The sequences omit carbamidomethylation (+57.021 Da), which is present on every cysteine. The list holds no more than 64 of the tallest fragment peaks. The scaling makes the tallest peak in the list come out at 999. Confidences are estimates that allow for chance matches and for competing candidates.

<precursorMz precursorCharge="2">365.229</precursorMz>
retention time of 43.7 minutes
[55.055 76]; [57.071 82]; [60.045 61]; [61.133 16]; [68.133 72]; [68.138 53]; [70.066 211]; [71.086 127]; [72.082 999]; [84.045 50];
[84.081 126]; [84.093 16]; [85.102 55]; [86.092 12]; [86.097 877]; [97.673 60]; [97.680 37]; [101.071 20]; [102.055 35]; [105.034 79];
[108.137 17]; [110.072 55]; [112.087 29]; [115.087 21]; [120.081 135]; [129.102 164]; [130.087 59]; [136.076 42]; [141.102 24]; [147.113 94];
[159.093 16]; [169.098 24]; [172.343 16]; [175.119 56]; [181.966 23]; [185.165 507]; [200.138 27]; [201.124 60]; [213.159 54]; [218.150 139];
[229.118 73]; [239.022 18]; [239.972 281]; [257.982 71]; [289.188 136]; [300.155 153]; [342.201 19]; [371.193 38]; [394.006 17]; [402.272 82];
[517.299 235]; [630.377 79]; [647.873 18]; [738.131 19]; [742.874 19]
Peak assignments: 72.082 is Imm-V | 86.097 is Imm-L/I | 185.165 is a2 | 517.299 is y5 | 129.102 is y1-H2O | 300.155 is int(DIA) | 218.150 is y2 | 289.188 is y3 | 84.081 is Imm-K-NH3 | 147.113 is y1 | 402.272 is y4 | 630.377 is y6 | 229.118 is int(ID) | 201.124 is y2-NH3 | 130.087 is y1-NH3 | 213.159 is b2 | 371.193 is int(DIAA) | 200.138 is y2-H2O | 342.201 is int(IDI)
Match: VIDIAAK
Posterior probability: 99%
Also possible: none
PTMs: none | Elemental formula: C33H60N8O10 | Calculated monoisotopic mass: 728.4432 Da | Neutral mass: 728.443 Da | Stretches of unproven order: none

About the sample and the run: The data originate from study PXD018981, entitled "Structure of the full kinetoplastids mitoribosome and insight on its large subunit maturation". The study covers Leishmania tarentolae and Trypanosoma cruzi cruzi. The peptides come from proteins digested with trypsin. Instrument: Q Exactive; fragmentation: HCD.